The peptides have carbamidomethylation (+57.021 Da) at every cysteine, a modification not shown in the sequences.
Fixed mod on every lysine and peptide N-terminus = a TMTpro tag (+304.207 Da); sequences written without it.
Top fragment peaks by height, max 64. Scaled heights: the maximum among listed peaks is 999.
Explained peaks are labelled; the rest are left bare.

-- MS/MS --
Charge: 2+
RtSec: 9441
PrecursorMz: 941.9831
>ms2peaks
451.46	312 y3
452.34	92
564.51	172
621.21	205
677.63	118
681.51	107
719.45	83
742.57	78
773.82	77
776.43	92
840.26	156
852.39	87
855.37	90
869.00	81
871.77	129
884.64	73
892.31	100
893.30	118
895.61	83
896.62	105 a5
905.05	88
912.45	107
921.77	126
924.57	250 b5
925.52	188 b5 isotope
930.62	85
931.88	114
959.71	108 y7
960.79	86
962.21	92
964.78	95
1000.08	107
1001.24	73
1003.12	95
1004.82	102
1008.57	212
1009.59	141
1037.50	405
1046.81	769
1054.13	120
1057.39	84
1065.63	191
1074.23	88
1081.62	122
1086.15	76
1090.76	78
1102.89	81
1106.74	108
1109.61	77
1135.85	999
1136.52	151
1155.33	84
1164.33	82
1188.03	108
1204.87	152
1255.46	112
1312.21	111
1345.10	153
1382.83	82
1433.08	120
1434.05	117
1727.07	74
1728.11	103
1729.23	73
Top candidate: FLDEDFVFDIYR (0.90)
Backbone bonds with an ion: 2 of 11; Source protein: Translation initiation factor eIF2 assembly protein (CDC123, O75794); Taxon: Homo sapiens; Precursor neutral mass: 1881.952 Da

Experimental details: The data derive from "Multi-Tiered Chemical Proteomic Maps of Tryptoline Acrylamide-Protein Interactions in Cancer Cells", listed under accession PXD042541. The sample under study is from Homo sapiens. Human cancer cells treated with alkynylated stereoprobes; labelled proteins enriched and analysed by multiplexed chemoproteomic LC-MS/MS on Orbitrap Fusion/Eclipse. Experimental condition: strain: Ramos; material: cells. The digesting enzyme was trypsin. Fragmentation method: CID. Expect fragment mass errors of up to 0.5 m/z.